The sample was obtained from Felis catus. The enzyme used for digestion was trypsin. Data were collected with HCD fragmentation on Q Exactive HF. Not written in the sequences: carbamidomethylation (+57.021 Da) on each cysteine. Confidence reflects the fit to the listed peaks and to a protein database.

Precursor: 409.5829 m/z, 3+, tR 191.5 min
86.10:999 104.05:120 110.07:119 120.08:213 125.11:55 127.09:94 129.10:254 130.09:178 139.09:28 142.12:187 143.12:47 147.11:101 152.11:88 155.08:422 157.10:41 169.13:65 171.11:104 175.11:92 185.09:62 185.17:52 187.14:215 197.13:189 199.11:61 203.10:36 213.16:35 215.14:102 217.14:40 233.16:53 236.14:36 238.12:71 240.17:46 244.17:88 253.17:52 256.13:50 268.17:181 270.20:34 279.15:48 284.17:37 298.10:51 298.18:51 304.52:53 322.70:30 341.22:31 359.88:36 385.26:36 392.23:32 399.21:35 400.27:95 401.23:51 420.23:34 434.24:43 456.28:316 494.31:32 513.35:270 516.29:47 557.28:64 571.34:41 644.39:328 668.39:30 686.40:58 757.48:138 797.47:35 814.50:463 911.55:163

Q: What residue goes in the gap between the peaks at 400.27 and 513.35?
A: The gap comes to 113.08. The residue that fits is leucine or isoleucine (L/I), residue mass 113.08.

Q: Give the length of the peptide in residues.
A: The peptide is 11 residues long.

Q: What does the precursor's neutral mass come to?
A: Using (m/z − 1.00728) × 3, the mass is 1225.727 Da.

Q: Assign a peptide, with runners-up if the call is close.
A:
1) LTTPGLMIRPK, 99%

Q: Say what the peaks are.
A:
m/z 86.10: imm(L/I)
m/z 814.50: y7
m/z 155.08: PG internal
m/z 644.39: y5
m/z 456.28: y8²⁺
m/z 513.35: y4
m/z 129.10: y1-H2O
m/z 187.14: a2
m/z 197.13: b2-H2O
m/z 268.17: PGL internal
m/z 130.09: y1-NH3
m/z 911.55: y8
m/z 757.48: y6
m/z 104.05: imm(M)
m/z 171.11: GL internal
m/z 215.14: b2
m/z 147.11: y1
m/z 400.27: y3
m/z 127.09: PG-CO internal
m/z 175.11: TT-CO internal
m/z 244.17: y2
m/z 238.12: TPG-H2O internal
m/z 185.09: TT-H2O internal
m/z 199.11: TP internal
m/z 304.52: y8³⁺
m/z 298.18: b3-H2O
m/z 256.13: TPG internal
m/z 143.12: GL-CO internal
m/z 203.10: TT internal
m/z 399.21: PGLM internal
m/z 797.47: y7-NH3
m/z 322.70: y5²⁺
m/z 668.39: PGLMIR internal